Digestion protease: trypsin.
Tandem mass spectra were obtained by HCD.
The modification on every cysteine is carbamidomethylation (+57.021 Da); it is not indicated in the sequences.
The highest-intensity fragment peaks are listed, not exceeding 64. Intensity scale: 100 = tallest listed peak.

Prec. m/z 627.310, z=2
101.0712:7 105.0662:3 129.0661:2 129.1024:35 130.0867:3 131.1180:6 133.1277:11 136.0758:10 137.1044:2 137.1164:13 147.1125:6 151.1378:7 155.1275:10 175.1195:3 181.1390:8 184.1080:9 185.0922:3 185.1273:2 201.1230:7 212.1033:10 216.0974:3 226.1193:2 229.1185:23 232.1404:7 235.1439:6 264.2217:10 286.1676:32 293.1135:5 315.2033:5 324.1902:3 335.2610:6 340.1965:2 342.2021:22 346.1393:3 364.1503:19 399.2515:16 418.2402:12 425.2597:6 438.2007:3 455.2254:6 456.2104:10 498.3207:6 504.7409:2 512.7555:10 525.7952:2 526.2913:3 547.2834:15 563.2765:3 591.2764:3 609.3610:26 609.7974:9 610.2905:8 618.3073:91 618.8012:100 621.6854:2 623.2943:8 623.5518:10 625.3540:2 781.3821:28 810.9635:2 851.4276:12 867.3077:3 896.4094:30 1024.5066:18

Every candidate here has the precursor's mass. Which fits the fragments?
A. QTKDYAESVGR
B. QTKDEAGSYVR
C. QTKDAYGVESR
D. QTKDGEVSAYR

QTKDYAESVGR, listed as A. Matches among the b and y ions: 9 for A, 6 for B, 7 for C and 6 for D.

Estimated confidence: secure, 99%
Peak identities: 175.1195 = y1 +R, 232.1404 = y2 +G, 418.2402 = y4 +SV, 547.2834 = y5 +E, 781.3821 = y7 +YA, 896.4094 = y8 +D, 1024.5066 = y9 +K, 512.7555 = y9(2+), 563.2765 = y10(2+) +T, 212.1033 = b2-H2O, 340.1965 = b3-H2O, 455.2254 = b4-H2O, 456.2104 = b4-NH3, 101.0712 = a1, 618.3073 = prec-H2O(2+), 618.8012 = prec-NH3(2+), 346.1393 = int YAE-H2O, 364.1503 = int YAE, 136.0758 = imm. Y